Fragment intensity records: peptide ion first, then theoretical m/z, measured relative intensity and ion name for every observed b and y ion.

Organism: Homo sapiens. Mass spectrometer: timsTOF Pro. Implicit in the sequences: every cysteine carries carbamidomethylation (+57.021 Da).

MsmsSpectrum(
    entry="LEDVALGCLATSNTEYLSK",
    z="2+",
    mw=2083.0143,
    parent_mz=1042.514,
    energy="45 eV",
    mz=[234.145, 347.229, 358.161, 457.229, 510.292, 528.266, 639.335, 641.350, 698.372, 740.383, 854.425, 858.403, 941.457, 971.487, 1042.505, 1042.524, 1113.542, 1143.571, 1226.626, 1386.657, 1443.678, 1445.694, 1556.762],
    abundance=[0.607, 0.274, 0.844, 0.874, 0.444, 1.000, 0.326, 0.511, 0.074, 0.407, 0.185, 0.326, 0.081, 0.319, 0.859, 0.645, 0.370, 0.889, 0.207, 0.222, 0.089, 0.156, 0.156],
    ann=["y2", "y3", "b3", "b4", "y4", "b5", "y5", "b6", "b7", "y6", "y7", "b8", "y8", "b9", "y9", "b10", "y10", "b11", "y11", "y12", "y13", "b14", "y14"]
)

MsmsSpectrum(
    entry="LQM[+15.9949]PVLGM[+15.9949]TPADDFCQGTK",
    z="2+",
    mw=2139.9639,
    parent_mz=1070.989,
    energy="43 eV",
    mz=[242.150, 305.182, 389.185, 433.241, 585.307, 593.271, 698.391, 740.340, 755.412, 855.367, 902.447, 970.393, 1003.495, 1138.483, 1239.531, 1386.566, 1443.588, 1556.672],
    abundance=[0.645, 0.731, 1.000, 0.462, 0.946, 0.269, 0.850, 0.129, 0.108, 0.720, 0.419, 0.290, 0.473, 0.387, 0.301, 0.559, 0.226, 0.237],
    ann=["b2", "y3", "b3", "y4", "b5", "y5", "b6", "y6", "b7", "y7", "b8", "y8", "b9", "y10", "y11", "y12", "y13", "y14"]
)

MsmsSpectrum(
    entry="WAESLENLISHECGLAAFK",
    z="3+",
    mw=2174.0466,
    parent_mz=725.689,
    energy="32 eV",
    mz=[258.124, 365.218, 387.166, 448.221, 474.198, 516.750, 587.282, 616.808, 673.350, 716.325, 730.372, 785.354, 794.893, 851.435, 894.951, 895.434, 941.444, 959.472, 994.991, 1119.525, 1232.609, 1459.736],
    abundance=[0.254, 0.254, 0.190, 0.389, 0.516, 0.667, 0.222, 1.000, 0.444, 0.286, 0.500, 0.262, 0.397, 0.484, 0.444, 0.397, 0.159, 0.810, 0.349, 0.214, 0.262, 0.333],
    ann=["b2", "y3", "b3", "y8(2+)", "b4", "y9(2+)", "b5", "y11(2+)", "y12(2+)", "b6", "y13(2+)", "b13(2+)", "y14(2+)", "y15(2+)", "y16(2+)", "y8", "b17(2+)", "y17(2+)", "y18(2+)", "y10", "y11", "y13"]
)

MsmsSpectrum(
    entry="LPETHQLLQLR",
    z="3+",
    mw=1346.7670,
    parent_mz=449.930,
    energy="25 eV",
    mz=[288.203, 340.187, 353.680, 410.222, 416.262, 454.277, 504.801, 529.346, 569.322, 578.293, 587.335, 617.849, 642.430, 706.352, 770.488, 819.436, 907.547, 932.520, 1008.595, 1137.637],
    abundance=[0.388, 0.264, 0.147, 0.194, 0.605, 1.000, 0.291, 0.548, 0.274, 0.164, 0.254, 0.786, 0.482, 0.268, 0.395, 0.151, 0.174, 0.281, 0.040, 0.070],
    ann=["y2", "b3", "b6(2+)", "b7(2+)", "y3", "y7(2+)", "y8(2+)", "y4", "y9(2+)", "b5", "b10(2+)", "y10(2+)", "y5", "b6", "y6", "b7", "y7", "b8", "y8", "y9"]
)

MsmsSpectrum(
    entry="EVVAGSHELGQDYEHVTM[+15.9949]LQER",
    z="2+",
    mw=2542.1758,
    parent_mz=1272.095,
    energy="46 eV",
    mz=[432.220, 543.277, 692.340, 793.387, 892.456, 1029.515, 1107.543, 1158.557, 1222.570, 1321.620],
    abundance=[0.869, 0.286, 0.274, 0.571, 1.000, 0.631, 0.476, 0.238, 0.322, 0.440],
    ann=["y3", "b6", "y5", "y6", "y7", "y8", "b11", "y9", "b12", "y10"]
)

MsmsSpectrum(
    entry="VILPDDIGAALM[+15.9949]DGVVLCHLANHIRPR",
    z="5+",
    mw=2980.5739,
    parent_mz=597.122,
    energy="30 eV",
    mz=[272.172, 557.323, 637.338, 653.350, 693.880, 743.415, 792.949, 821.460, 823.456, 863.496, 878.973, 894.493, 952.491, 965.530, 1165.123, 1485.822],
    abundance=[0.650, 0.663, 0.711, 0.482, 0.590, 0.711, 1.000, 0.566, 0.120, 0.253, 0.446, 0.578, 0.603, 0.157, 0.590, 0.265],
    ann=["y2", "y9(2+)", "y10(2+)", "b6", "y11(2+)", "y12(2+)", "y13(2+)", "y14(2+)", "b8", "y7", "y15(2+)", "b9", "y16(2+)", "b10", "y21(2+)", "y12"]
)

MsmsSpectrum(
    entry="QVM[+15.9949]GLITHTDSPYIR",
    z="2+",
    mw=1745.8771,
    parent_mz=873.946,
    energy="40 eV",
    mz=[375.170, 432.191, 545.275, 548.319, 635.351, 658.359, 750.378, 759.407, 851.426, 896.466, 988.485, 1089.532, 1112.541, 1199.573, 1202.616, 1315.700, 1519.757],
    abundance=[0.397, 0.385, 1.000, 0.436, 0.647, 0.487, 0.289, 0.359, 0.244, 0.276, 0.135, 0.167, 0.263, 0.064, 0.070, 0.327, 0.269],
    ann=["b3", "b4", "b5", "y4", "y5", "b6", "y6", "b7", "y7", "b8", "y8", "y9", "b10", "b11", "y10", "y11", "y13"]
)